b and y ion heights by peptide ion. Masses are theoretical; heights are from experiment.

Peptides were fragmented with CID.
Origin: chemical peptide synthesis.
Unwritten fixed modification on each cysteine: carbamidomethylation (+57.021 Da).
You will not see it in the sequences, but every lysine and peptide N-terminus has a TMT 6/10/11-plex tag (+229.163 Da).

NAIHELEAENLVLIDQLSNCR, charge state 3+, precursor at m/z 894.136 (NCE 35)
335.150;9.0 "y2"
397.722;3.0 "b5 2+"
415.250;2.0 "b2"
449.193;19.0 "y3"
454.264;2.0 "b6 2+"
518.785;10.0 "b7 2+"
528.334;4.0 "b3"
536.225;37.0 "y4"
554.303;8.0 "b8 2+"
609.319;1.0 "y10 2+"
618.825;11.0 "b9 2+"
649.309;15.0 "y5"
665.393;3.0 "b4"
675.846;64.0 "b10 2+"
722.882;1.0 "y12 2+"
732.388;96.0 "b11 2+"
777.367;36.0 "y6"
781.922;100.0 "b12 2+"
787.404;1.0 "y13 2+"
794.436;4.0 "b5"
838.464;64.0 "b13 2+"
895.006;4.0 "b14 2+"
907.520;4.0 "b6"
943.986;2.0 "y16 2+"
952.520;31.0 "b15 2+"
1005.478;41.0 "y8"
1008.507;2.0 "y17 2+"
1016.549;42.0 "b16 2+"
1036.562;5.0 "b7"
1073.091;92.0 "b17 2+"
1077.036;1.0 "y18 2+"
1107.600;25.0 "b8"
1116.607;66.0 "b18 2+"
1118.562;55.0 "y9"
1173.629;60.0 "b19 2+"
1217.631;23.0 "y10"
1236.642;4.0 "b9"
1253.644;12.0 "b20 2+"
1330.715;3.0 "y11"
1350.685;1.0 "b10"
1444.758;3.0 "y12"
1463.769;2.0 "b11"
1562.838;3.0 "b12"

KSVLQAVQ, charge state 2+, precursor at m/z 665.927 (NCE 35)
246.145;1.0 "y2"
443.810;5.0 "b4 2+"
507.839;35.0 "b5 2+"
543.358;100.0 "b6 2+"
587.428;3.0 "b1"
592.892;90.0 "b7 2+"
773.529;3.0 "b3"
886.613;6.0 "b4"
1014.671;5.0 "b5"
1085.708;6.0 "b6"
1184.777;5.0 "b7"

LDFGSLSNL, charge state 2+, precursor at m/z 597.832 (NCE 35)
246.145;28.2 "y2"
333.177;30.8 "y3"
343.254;9.0 "b1"
446.261;15.4 "y4"
458.281;23.1 "b2"
533.293;83.3 "y5"
590.314;87.2 "y6"
605.350;14.1 "b3"
662.371;15.4 "b4"
737.383;6.4 "y7"
749.403;55.1 "b5"
852.410;2.6 "y8"
862.487;100.0 "b6"
949.519;73.1 "b7"
1063.562;12.8 "b8"

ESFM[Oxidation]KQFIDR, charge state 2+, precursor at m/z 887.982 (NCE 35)
290.146;2.0 "y2"
359.213;9.0 "b1"
403.230;2.0 "y3"
446.245;5.0 "b2"
518.311;1.0 "y6 2+"
550.298;6.0 "y4"
593.313;4.0 "b3"
613.336;2.0 "b6 2+"
665.363;2.0 "y8 2+"
678.357;6.0 "y5"
686.870;2.0 "b7 2+"
708.879;39.0 "y9 2+"
740.349;3.0 "b4"
743.412;6.0 "b8 2+"
800.926;48.0 "b9 2+"
1035.615;6.0 "y6"
1097.607;3.0 "b5"
1225.665;5.0 "b6"
1372.734;5.0 "b7"
1416.751;10.0 "y9"
1485.818;3.0 "b8"
1600.844;100.0 "b9"

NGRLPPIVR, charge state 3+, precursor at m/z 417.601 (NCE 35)
175.119;24.0 "y1"
242.666;3.0 "y4 2+"
274.187;2.0 "y2"
279.172;100.0 "b3 2+"
291.192;21.0 "y5 2+"
335.714;18.0 "b4 2+"
344.213;6.0 "b1"
384.240;6.0 "b5 2+"
387.271;2.0 "y3"
401.235;21.0 "b2"
425.785;3.0 "y7 2+"
432.766;11.0 "b6 2+"
454.295;2.0 "y8 2+"
484.324;31.0 "y4"
489.308;83.0 "b7 2+"
538.843;73.0 "b8 2+"
557.336;2.0 "b3"
581.377;55.0 "y5"
670.420;1.0 "b4"
694.461;15.0 "y6"
977.609;5.0 "b7"

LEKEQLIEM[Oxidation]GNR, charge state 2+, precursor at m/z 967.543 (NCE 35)
343.254;7.8 "b1"
346.183;3.9 "y3"
472.297;19.6 "b2"
493.219;29.4 "y4"
622.261;11.8 "y5"
656.916;9.8 "b7 2+"
721.437;13.7 "b8 2+"
731.898;47.1 "y10 2+"
735.345;13.7 "y6"
794.955;3.9 "b9 2+"
796.419;17.7 "y11 2+"
823.465;3.9 "b10 2+"
829.555;19.6 "b3"
848.429;31.4 "y7"
880.487;19.6 "b11 2+"
976.488;17.7 "y8"
1086.656;21.6 "b5"
1105.531;19.6 "y9"
1199.740;27.4 "b6"
1312.824;52.9 "b7"
1441.867;100.0 "b8"
1462.789;19.6 "y10"
1588.902;7.8 "b9"
1591.831;7.8 "y11"
1759.966;19.6 "b11"

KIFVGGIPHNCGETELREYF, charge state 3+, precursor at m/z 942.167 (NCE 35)
294.218;2.0 "b1 2+"
350.760;3.0 "b2 2+"
424.294;10.0 "b3 2+"
473.828;8.0 "b4 2+"
502.339;12.0 "b5 2+"
530.850;59.0 "b6 2+"
572.269;2.0 "y9 2+"
587.428;66.0 "b1"
614.293;9.0 "y4"
635.918;3.0 "b8 2+"
700.512;9.0 "b2"
704.447;10.0 "b9 2+"
709.306;1.0 "y11 2+"
727.377;23.0 "y5"
761.469;10.0 "b10 2+"
777.836;10.0 "y12 2+"
826.362;100.0 "y13 2+"
841.484;7.0 "b11 2+"
847.581;9.0 "b3"
856.420;6.0 "y6"
869.995;4.0 "b12 2+"
882.904;2.0 "y14 2+"
911.415;8.0 "y15 2+"
946.649;9.0 "b4"
957.468;11.0 "y7"
985.040;2.0 "b14 2+"
989.460;2.0 "y17 2+"
1003.670;6.0 "b5"
1049.561;19.0 "b15 2+"
1060.692;33.0 "b6"
1062.994;4.0 "y18 2+"
1086.510;3.0 "y8"
1106.103;4.0 "b16 2+"
1119.536;7.0 "y19 2+"
1143.532;15.0 "y9"
1173.776;88.0 "b7"
1184.154;1.0 "b17 2+"
1248.675;1.0 "b18 2+"
1270.829;1.0 "b8"
1303.562;15.0 "y10"
1330.207;1.0 "b19 2+"
1407.888;2.0 "b9"
1417.605;28.0 "y11"
1554.664;5.0 "y12"
1651.717;24.0 "y13"
1878.844;2.0 "y16"

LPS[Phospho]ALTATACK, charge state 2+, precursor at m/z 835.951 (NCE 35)
343.254;100.0 "b1"
376.276;38.0 "y1"
390.218;1.0 "y5 2+"
440.307;5.0 "b2"
497.284;2.0 "y7 2+"
536.306;27.0 "y2"
607.344;67.0 "y3"
616.301;40.0 "y9 2+"
664.828;15.0 "y10 2+"
678.343;19.0 "b4"
708.391;83.0 "y4"
779.428;67.0 "y5"
791.427;70.0 "b5"
880.476;56.0 "y6"
892.474;7.0 "b6"
963.511;4.0 "b7"
993.560;34.0 "y7"
1064.597;62.0 "y8"
1135.596;4.0 "b9"
1231.595;71.0 "y9"
1295.627;12.0 "b10"
1328.648;79.0 "y10"

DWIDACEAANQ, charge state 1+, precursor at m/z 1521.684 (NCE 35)
531.276;12.0 "b2"
644.361;18.0 "b3"
759.387;100.0 "b4"
830.425;28.0 "b5"
990.455;25.0 "b6"
991.415;2.0 "y9"
1119.498;64.0 "b7"
1177.494;4.0 "y10"
1190.535;76.0 "b8"
1261.572;67.0 "b9"
1375.615;67.0 "b10"

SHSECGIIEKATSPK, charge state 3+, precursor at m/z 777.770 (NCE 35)
317.202;14.6 "b1"
331.208;3.6 "y4 2+"
376.276;58.2 "y1"
415.687;3.6 "b5 2+"
444.198;12.7 "b6 2+"
454.261;23.6 "b2"
473.328;98.2 "y2"
500.740;7.3 "b7 2+"
541.293;10.9 "b3"
545.355;76.4 "y6 2+"
557.282;3.6 "b8 2+"
560.361;30.9 "y3"
609.877;27.3 "y7 2+"
621.803;5.5 "b9 2+"
661.408;49.1 "y4"
666.419;36.4 "y8 2+"
670.336;32.7 "b4"
722.961;12.7 "y9 2+"
732.445;52.7 "y5"
751.471;41.8 "y10 2+"
800.432;74.6 "b10 2+"
830.366;9.1 "b5"
831.487;49.1 "y11 2+"
835.950;69.1 "b11 2+"
886.474;41.8 "b12 2+"
887.388;29.1 "b6"
896.008;36.4 "y12 2+"
929.990;50.9 "b13 2+"
939.524;60.0 "y13 2+"
978.517;10.9 "b14 2+"
1000.472;30.9 "b7"
1008.053;54.5 "y14 2+"
1089.703;100.0 "y6"
1113.556;20.0 "b8"
1218.746;9.1 "y7"
1242.599;21.8 "b9"
1331.830;5.5 "y8"
1444.914;1.8 "y9"

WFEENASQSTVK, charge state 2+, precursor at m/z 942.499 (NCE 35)
376.276;82.0 "y1"
416.250;48.0 "b1"
475.344;39.0 "y2"
563.318;41.0 "b2"
576.392;24.0 "y3"
596.822;1.0 "y9 2+"
663.424;69.0 "y4"
692.361;70.0 "b3"
734.878;5.0 "y11 2+"
791.482;21.0 "y5"
821.403;64.0 "b4"
878.514;100.0 "y6"
935.446;45.0 "b5"
949.552;21.0 "y7"
1006.483;64.0 "b6"
1063.594;78.0 "y8"
1093.515;31.0 "b7"
1192.637;66.0 "y9"
1221.574;45.0 "b8"
1308.606;22.0 "b9"
1321.680;53.0 "y10"
1409.653;25.0 "b10"
1468.748;77.0 "y11"
1508.722;53.0 "b11"

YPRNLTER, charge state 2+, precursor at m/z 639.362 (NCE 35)
393.234;26.5 "b1"
394.722;5.9 "y6 2+"
405.209;2.9 "y3"
437.261;2.9 "b5 2+"
443.249;11.8 "y7 2+"
487.785;8.8 "b6 2+"
518.293;8.8 "y4"
552.306;47.1 "b7 2+"
632.336;14.7 "y5"
646.387;2.9 "b3"
760.430;5.9 "b4"
885.490;17.7 "y7"
974.562;5.9 "b6"
1103.605;100.0 "b7"

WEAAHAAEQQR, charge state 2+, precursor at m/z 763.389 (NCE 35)
303.178;2.0 "y2"
316.162;1.0 "y5 2+"
351.680;4.0 "y6 2+"
412.716;34.0 "b5 2+"
416.250;42.0 "b1"
431.236;54.0 "y3"
448.235;23.0 "b6 2+"
455.728;11.0 "y8 2+"
483.753;18.0 "b7 2+"
491.247;3.0 "y9 2+"
545.292;88.0 "b2"
548.275;28.0 "b8 2+"
555.768;5.0 "y10 2+"
560.279;38.0 "y4"
612.304;26.0 "b9 2+"
616.329;68.0 "b3"
631.316;42.0 "y5"
676.333;48.0 "b10 2+"
687.366;79.0 "b4"
702.353;73.0 "y6"
824.425;51.0 "b5"
839.412;64.0 "y7"
895.462;40.0 "b6"
910.449;50.0 "y8"
966.500;33.0 "b7"
981.486;100.0 "y9"
1095.542;41.0 "b8"
1110.529;63.0 "y10"
1223.601;9.0 "b9"
1351.659;16.0 "b10"

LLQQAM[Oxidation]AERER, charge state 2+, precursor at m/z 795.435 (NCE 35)
304.162;18.2 "y2"
343.254;9.1 "b1"
456.338;22.7 "b2"
460.263;59.1 "y3"
584.397;9.1 "b3"
589.305;13.6 "y4"
624.312;13.6 "y10 2+"
643.858;13.6 "b9 2+"
660.342;13.6 "y5"
708.379;100.0 "b10 2+"
712.456;27.3 "b4"
783.493;13.6 "b5"
878.415;9.1 "y7"
930.528;18.2 "b6"
1001.565;13.6 "b7"
1006.473;13.6 "y8"
1130.608;68.2 "b8"
1247.616;18.2 "y10"
1286.709;13.6 "b9"
1415.751;77.3 "b10"